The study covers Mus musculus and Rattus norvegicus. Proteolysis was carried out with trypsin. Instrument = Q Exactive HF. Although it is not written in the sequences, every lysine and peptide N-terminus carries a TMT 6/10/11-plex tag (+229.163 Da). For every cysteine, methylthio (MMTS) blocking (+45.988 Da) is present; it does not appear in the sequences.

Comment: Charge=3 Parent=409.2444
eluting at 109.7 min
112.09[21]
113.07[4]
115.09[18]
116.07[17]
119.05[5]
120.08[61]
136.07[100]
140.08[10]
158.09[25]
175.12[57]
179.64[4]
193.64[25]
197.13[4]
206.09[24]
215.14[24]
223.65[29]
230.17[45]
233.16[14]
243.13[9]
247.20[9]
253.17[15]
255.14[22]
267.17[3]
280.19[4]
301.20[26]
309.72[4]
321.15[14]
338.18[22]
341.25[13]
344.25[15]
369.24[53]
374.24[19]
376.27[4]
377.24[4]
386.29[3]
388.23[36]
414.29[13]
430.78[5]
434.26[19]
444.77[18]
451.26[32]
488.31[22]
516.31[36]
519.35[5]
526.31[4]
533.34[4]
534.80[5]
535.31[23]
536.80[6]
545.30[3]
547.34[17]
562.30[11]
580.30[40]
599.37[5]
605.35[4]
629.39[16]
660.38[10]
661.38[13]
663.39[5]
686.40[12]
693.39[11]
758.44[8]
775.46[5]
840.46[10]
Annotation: 112.09 -> R-17 immonium; 120.08 -> F immonium; 136.07 -> Y immonium; 158.09 -> y1-17; 175.12 -> y1; 193.64 -> b1^2; 215.14 -> internal-IE-28; 230.17 -> cleaved tag; 243.13 -> internal-IE; 267.17 -> b2^2; 321.15 -> y2-17; 338.18 -> y2; 388.23 -> b4^2; 444.77 -> b5^2; 451.26 -> y3; 516.31 -> b2-17; 526.31 -> b6^2; 533.34 -> b2; 562.30 -> y4-18; 580.30 -> y4; 629.39 -> b3-17; 693.39 -> y5; 758.44 -> b4-17; 775.46 -> b4; 840.46 -> y6
Interpretation: RFIELYR (prob. 99%)
Modifications: only the fixed ones | Precursor error: -5.5 ppm | Cleavages seen: 6 of 6 | Order not shown by the fragments: none